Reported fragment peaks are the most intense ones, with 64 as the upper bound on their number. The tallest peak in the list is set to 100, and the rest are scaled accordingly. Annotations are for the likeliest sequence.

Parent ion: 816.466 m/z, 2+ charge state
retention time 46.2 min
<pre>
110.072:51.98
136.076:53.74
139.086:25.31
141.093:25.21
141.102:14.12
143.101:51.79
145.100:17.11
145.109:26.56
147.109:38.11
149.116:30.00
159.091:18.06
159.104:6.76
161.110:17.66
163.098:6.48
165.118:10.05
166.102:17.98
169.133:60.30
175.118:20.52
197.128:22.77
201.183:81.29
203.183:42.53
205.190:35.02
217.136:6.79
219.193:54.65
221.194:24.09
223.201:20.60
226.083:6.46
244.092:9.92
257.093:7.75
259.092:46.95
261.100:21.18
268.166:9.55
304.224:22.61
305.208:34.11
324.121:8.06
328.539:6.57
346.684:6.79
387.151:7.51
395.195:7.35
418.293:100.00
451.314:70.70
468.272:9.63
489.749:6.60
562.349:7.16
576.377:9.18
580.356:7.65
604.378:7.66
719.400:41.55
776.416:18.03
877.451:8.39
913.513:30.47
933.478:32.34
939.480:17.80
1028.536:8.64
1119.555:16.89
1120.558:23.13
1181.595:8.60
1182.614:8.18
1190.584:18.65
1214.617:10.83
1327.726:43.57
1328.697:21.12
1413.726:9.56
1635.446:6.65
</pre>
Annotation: y1 +K(+304.21) (451.314); y2 +E (580.356); y5 +GYL (913.513); y6 +D (1028.536); y7 +W (1214.617); b1 +(+304.21)-L (418.293); b2 +W (604.378); b3 +D (719.400); b4 +G (776.416); b5 +Y (939.480); b7 +LE (1181.595); y2-18 (562.349); a2 (576.377); imm. Y (136.076); imm. W (159.091); cleaved tag (305.208)
Potential peptides:
1) (+304.21)-LWDGYLEK(+304.21) - 99%
Modifications: an iTRAQ 8-plex tag on the N-terminus and an iTRAQ 8-plex tag on K8 | Share of listed intensity explained: 29% | Bond coverage: 7 of 7 | Protein: Glutathione S-transferase (A7XZW3) | Taxon: Ctenopharyngodon idella | Residues the ladder does not order: none

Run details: Cleavage enzyme: trypsin. Recorded on Q Exactive.